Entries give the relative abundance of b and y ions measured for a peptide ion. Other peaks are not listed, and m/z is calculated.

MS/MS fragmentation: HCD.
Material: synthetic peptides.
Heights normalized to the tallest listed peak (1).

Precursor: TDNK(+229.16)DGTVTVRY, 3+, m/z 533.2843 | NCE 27
  182.081 0.120 y1
  217.082 0.370 b2
  331.125 0.080 b3
  338.182 0.110 y2
  344.695 0.260 b4(2+)
  402.208 0.110 b5(2+)
  437.251 0.140 y3
  481.243 0.070 b7(2+)
  538.298 0.960 y4
  634.364 0.280 y9(2+)
  637.367 1.000 y5
  688.383 0.100 b4
  691.385 0.750 y10(2+)
  738.414 0.480 y6
  748.899 0.110 y11(2+)
  795.436 0.690 y7
  910.463 0.640 y8

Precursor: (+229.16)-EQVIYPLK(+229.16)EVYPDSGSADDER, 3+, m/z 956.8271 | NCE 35
  175.119 0.310 y1
  304.162 1.000 y2
  359.213 0.270 b1
  419.188 0.250 y3
  487.271 0.460 b2
  534.215 0.020 y4
  586.340 0.520 b3
  605.253 0.020 y5
  692.285 0.020 y6
  699.424 0.510 b4
  715.445 0.130 b8(2+)
  749.306 0.040 y7
  779.966 0.280 b9(2+)
  829.500 0.200 b10(2+)
  836.338 0.530 y8
  862.487 0.330 b5
  898.929 0.010 y14(2+)
  911.032 0.080 b11(2+)
  959.558 0.120 b12(2+)
  1003.997 0.050 y16(2+)
  1017.072 0.060 b13(2+)
  1048.418 0.270 y10
  1072.624 0.060 b7
  1085.529 0.020 y17(2+)
  1211.481 0.120 y11
  1255.634 0.020 y20(2+)
  1283.160 0.030 b19(2+)
  1310.550 0.070 y12
  1347.681 0.020 b20(2+)
  1439.592 0.060 y13

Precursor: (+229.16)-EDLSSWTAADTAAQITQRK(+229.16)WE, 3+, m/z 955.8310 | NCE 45
  334.140 0.010 y2
  359.213 0.250 b1
  474.240 1.000 b2
  587.324 0.240 b3
  674.356 0.300 b4
  691.398 0.100 y3
  761.388 0.270 b5
  780.938 0.020 y11(2+)
  847.499 0.020 y4
  947.467 0.060 b6
  975.557 0.010 y5
  1048.515 0.050 b7
  1076.605 0.020 y6
  1119.552 0.020 b8
  1189.689 0.020 y7
  1317.748 0.010 y8

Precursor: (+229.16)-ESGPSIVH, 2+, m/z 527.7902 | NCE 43
  156.077 1.000 y1
  255.145 0.090 y2
  359.213 0.140 b1
  446.245 0.110 b2
  503.266 0.320 b3
  600.319 0.060 b4
  687.351 0.700 b5
  800.435 0.130 b6
  899.504 0.020 b7

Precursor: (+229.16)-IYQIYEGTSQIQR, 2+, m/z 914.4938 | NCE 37
  175.119 0.700 y1
  303.178 0.100 y2
  343.254 1.000 b1
  416.262 0.080 y3
  506.318 0.540 b2
  544.320 0.060 y4
  631.352 0.100 y5
  634.376 0.900 b3
  732.400 0.040 y6
  747.460 0.550 b4
  789.421 0.520 y7
  910.524 0.240 b5
  918.464 0.160 y8
  1039.566 0.210 b6
  1081.527 0.480 y9
  1096.588 0.110 b7
  1194.611 0.270 y10
  1197.635 0.050 b8
  1284.667 0.070 b9
  1322.670 0.180 y11
  1412.726 0.040 b10
  1485.733 0.480 y12
  1653.869 0.090 b12

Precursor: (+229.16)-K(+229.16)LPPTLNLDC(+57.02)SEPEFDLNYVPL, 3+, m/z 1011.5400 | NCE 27
  229.155 1.000 y2
  328.223 0.060 y3
  554.878 0.030 b6(2+)
  587.428 0.020 b1
  611.900 0.020 b7(2+)
  668.442 0.050 b8(2+)
  700.512 0.070 b2
  725.955 0.050 b9(2+)
  805.971 0.050 b10(2+)
  849.487 0.040 b11(2+)
  914.008 0.740 b12(2+)
  962.534 0.020 b13(2+)
  1027.056 0.130 b14(2+)
  1100.590 0.070 b15(2+)
  1158.103 0.220 b16(2+)
  1214.645 0.080 b17(2+)
  1271.667 0.140 b18(2+)
  1353.198 0.200 b19(2+)
  1402.733 0.310 b20(2+)

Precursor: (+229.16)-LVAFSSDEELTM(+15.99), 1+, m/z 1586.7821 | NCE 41
  166.053 0.020 y1
  267.101 0.020 y2
  343.254 1.000 b1
  442.323 0.790 b2
  513.360 0.650 b3
  660.428 0.230 b4
  747.460 0.100 b5
  834.492 0.040 b6
  949.519 0.260 b7
  1078.562 0.100 b8
  1207.604 0.070 b9

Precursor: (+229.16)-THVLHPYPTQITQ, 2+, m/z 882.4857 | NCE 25
  147.076 0.070 y1
  248.124 0.170 y2
  331.218 0.050 b1
  468.277 0.060 b2
  489.267 0.030 y4
  539.306 0.210 b7(2+)
  567.345 0.180 b3
  638.356 0.060 b9(2+)
  680.429 0.310 b4
  687.367 0.450 y6
  702.385 0.700 b10(2+)
  758.927 1.000 b11(2+)
  809.451 0.520 b12(2+)
  817.488 0.860 b5
  850.430 0.070 y7
  914.541 0.040 b6
  947.483 0.400 y8
  1077.604 0.470 b7
  1084.542 0.100 y9
  1197.626 0.020 y10
  1433.754 0.030 y12
  1516.847 0.020 b11

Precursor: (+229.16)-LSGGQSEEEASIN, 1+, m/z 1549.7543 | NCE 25
  343.254 0.656 b1
  430.286 0.453 b2
  487.308 0.172 b3
  544.329 0.188 b4
  672.388 0.875 b5
  759.420 0.406 b6
  888.462 0.906 b7
  1017.505 0.812 b8
  1146.548 1.000 b9
  1217.585 0.766 b10
  1304.617 0.359 b11
  1417.701 0.234 b12

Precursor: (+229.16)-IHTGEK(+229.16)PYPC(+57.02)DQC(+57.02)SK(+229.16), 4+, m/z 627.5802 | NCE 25
  312.173 0.182 y3(2+)
  375.566 0.091 b6(3+)
  376.276 0.273 y1
  384.216 0.091 b5(2+)
  462.271 0.455 b8(3+)
  463.308 0.909 y2
  547.966 0.273 b10(3+)
  562.257 0.455 y7(2+)
  562.845 0.636 b6(2+)
  586.308 0.545 b11(3+)
  628.994 0.818 b12(3+)
  682.338 0.455 b13(3+)
  692.315 0.091 y9(2+)
  692.903 1.000 b8(2+)
  751.397 0.182 y4
  821.445 0.182 b10(2+)
  866.424 0.182 y5
  878.958 0.364 b11(2+)
  942.988 0.273 b12(2+)
  1123.507 0.091 y7

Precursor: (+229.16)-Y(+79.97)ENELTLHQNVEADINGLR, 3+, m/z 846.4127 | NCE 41
  175.119 0.440 y1
  288.203 0.050 y2
  345.224 0.110 y3
  459.267 0.140 y4
  473.200 0.250 b1
  572.352 0.940 y5
  602.242 0.210 b2
  687.378 0.120 y6
  716.285 0.490 b3
  758.416 0.280 y7
  845.328 1.000 b4
  887.458 0.260 y8
  958.412 0.380 b5
  986.527 0.230 y9
  1059.460 0.160 b6
  1100.569 0.360 y10
  1172.544 0.130 b7
  1228.628 0.240 y11
  1365.687 0.060 y12

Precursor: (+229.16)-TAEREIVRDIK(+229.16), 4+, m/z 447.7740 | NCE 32
  331.218 0.100 b1
  344.203 0.310 b4(2+)
  376.276 1.000 y1
  380.748 0.100 y4(2+)
  395.570 0.250 b8(3+)
  402.255 0.400 b2
  408.724 0.200 b5(2+)
  419.933 0.710 y8(3+)
  430.282 0.380 y5(2+)
  433.912 1.000 b9(3+)
  462.947 0.030 y9(3+)
  465.266 0.300 b6(2+)
  471.607 0.090 b10(3+)
  486.626 0.050 y10(3+)
  486.824 0.490 y6(2+)
  489.360 0.360 y2
  514.801 0.220 b7(2+)
  531.298 0.340 b3
  551.345 0.550 y7(2+)
  604.387 0.150 y3